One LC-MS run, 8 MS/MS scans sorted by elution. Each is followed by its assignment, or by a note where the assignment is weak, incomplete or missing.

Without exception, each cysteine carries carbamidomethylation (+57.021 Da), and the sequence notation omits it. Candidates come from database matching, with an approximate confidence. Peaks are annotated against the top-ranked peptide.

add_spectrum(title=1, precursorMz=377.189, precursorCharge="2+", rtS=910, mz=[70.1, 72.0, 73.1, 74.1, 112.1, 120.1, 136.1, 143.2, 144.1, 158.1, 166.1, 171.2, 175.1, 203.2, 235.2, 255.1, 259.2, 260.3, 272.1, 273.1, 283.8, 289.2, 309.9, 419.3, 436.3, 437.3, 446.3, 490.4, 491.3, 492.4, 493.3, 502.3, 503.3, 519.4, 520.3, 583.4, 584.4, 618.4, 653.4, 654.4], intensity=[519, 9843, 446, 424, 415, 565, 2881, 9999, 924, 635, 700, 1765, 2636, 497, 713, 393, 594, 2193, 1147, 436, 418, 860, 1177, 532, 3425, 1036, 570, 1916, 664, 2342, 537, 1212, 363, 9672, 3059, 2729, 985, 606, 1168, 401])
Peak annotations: nothing assigned
Match: no confident match

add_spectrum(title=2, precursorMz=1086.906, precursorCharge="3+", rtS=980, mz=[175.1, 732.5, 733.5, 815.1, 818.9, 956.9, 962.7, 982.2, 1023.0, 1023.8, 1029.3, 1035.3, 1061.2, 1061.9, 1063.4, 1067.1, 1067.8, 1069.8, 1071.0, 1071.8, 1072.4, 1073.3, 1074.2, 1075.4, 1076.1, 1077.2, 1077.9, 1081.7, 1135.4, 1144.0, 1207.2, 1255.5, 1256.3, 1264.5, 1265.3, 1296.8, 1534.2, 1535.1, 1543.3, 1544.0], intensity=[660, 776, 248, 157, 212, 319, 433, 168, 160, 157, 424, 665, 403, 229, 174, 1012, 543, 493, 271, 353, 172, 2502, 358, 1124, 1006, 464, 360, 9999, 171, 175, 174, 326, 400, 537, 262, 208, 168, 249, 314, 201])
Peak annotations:
y6: 732.5
y6 iso1: 733.5
y14++: 818.9
b24++: 1264.5
y11: 1296.8
Match: SSAEAGKGERPLVPSRPSRPSQHDSTQLKR (probable)
Molecular formula: C135H228N48O46; Calculated monoisotopic mass: 3257.6977 Da; Intensity explained: 7%; Order taken from the database: S1-R16, P17-R19, P20-D24, S25-R30

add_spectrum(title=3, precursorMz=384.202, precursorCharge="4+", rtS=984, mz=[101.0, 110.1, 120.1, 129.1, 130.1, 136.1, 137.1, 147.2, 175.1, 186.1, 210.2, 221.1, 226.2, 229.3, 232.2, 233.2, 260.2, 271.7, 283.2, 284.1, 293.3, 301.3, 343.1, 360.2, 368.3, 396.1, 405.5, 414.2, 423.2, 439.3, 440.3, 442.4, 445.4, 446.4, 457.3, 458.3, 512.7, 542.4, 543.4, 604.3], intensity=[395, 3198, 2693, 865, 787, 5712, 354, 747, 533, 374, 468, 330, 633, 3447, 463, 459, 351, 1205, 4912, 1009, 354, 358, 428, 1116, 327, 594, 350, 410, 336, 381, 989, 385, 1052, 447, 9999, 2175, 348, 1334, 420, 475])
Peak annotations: nothing assigned
Match: unidentified

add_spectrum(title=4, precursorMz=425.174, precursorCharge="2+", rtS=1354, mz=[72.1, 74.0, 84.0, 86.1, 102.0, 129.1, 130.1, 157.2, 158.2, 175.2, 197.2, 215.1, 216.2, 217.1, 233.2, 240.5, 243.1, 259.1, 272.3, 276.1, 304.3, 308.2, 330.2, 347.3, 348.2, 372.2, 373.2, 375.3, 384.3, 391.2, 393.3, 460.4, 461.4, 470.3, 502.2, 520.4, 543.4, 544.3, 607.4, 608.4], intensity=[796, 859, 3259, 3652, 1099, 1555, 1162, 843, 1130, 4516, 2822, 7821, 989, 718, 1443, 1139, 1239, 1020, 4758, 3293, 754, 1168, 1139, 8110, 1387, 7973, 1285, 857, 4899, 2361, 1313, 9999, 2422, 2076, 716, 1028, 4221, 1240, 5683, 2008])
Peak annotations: nothing assigned
Match: unidentified

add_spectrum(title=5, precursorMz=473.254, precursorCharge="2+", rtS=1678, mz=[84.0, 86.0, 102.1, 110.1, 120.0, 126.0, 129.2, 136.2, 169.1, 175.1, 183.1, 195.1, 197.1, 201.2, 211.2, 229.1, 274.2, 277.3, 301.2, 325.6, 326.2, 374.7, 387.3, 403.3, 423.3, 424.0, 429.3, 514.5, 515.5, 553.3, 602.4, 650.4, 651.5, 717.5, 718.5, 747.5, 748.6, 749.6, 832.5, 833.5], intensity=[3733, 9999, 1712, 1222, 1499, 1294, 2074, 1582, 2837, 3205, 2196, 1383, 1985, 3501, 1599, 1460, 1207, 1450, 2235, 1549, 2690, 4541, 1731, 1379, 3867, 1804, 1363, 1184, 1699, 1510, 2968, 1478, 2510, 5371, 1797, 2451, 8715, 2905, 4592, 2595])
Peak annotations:
y1: 175.1
a2: 201.2
b2-H2O: 211.2
b2: 229.1
y2: 274.2
b3-H2O: 326.2
y3: 387.3
y4: 515.5
y5: 602.4
y6: 717.5
y6 iso1: 718.5
y7: 832.5
y7 iso1: 833.5
Match: LDDSQLVR (secure)
Molecular formula: C39H68N12O15; Calculated monoisotopic mass: 944.4927 Da; Intensity explained: 33%; Order taken from the database: none

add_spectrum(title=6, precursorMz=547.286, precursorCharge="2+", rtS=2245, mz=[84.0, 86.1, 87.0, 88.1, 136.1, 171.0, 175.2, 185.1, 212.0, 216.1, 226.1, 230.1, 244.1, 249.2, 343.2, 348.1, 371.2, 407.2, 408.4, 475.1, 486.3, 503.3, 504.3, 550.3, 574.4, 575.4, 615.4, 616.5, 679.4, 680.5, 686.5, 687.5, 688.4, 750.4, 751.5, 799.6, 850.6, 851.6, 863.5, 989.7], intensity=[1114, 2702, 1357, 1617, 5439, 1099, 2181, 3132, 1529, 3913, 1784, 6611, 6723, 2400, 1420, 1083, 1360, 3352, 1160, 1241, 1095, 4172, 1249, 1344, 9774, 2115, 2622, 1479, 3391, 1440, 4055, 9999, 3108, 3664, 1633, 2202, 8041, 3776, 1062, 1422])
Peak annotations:
L/I immonium: 86.1
Y immonium: 136.1
y1: 175.2
a2: 216.1
b2-H2O: 226.1
b2: 244.1
b3: 407.2
b3 iso1: 408.4
y4-NH3: 486.3
y4: 503.3
y4 iso1: 504.3
y5: 574.4
y5 iso1: 575.4
y6: 687.5
y6 iso1: 688.4
y7: 850.6
y7 iso1: 851.6
Match: NEYLATLNR (probable)
Molecular formula: C47H76N14O16; Calculated monoisotopic mass: 1092.5564 Da; Intensity explained: 59%; Order taken from the database: N1-E2, T6-N8

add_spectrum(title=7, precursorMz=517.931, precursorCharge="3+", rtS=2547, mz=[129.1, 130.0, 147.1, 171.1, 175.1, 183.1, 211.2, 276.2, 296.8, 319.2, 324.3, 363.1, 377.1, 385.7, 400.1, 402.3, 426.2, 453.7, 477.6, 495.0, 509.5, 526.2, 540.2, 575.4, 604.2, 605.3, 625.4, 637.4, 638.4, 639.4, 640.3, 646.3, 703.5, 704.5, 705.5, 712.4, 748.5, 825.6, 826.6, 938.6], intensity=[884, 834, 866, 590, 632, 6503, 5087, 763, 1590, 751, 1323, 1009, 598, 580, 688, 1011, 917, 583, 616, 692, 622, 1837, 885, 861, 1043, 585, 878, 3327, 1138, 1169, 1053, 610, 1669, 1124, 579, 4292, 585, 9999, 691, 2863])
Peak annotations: nothing assigned
Match: unassigned

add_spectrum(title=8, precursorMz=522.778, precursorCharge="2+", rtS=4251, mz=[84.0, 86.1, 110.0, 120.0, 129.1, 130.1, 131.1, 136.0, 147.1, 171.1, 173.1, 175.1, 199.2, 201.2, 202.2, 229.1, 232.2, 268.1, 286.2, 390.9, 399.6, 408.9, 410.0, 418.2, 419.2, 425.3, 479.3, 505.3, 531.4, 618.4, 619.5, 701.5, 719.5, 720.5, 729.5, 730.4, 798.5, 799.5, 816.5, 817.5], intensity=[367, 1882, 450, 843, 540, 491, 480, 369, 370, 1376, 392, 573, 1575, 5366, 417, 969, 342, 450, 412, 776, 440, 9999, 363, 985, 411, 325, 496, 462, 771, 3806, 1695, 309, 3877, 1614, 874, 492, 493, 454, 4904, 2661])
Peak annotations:
L/I immonium: 86.1
y1: 175.1
a2: 201.2
b2: 229.1
y2: 232.2
y7++: 408.9
y3: 418.2
y4: 531.4
y5: 618.4
y5 iso1: 619.5
y6-H2O: 701.5
y6: 719.5
y6 iso1: 720.5
y7-H2O: 798.5
y7: 816.5
y7 iso1: 817.5
Match: DLPTSLWGR (secure)
Molecular formula: C47H73N13O14; Calculated monoisotopic mass: 1043.5400 Da; Intensity explained: 75%; Order taken from the database: D1-L2

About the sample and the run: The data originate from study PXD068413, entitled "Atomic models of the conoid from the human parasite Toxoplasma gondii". The sample comes from Toxoplasma gondii. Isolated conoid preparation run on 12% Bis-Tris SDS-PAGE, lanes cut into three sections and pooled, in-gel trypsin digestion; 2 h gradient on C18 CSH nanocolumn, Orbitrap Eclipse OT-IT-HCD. Digestion protease: trypsin. The spectra were recorded on Orbitrap Eclipse. Fragment tolerance: 0.5 m/z.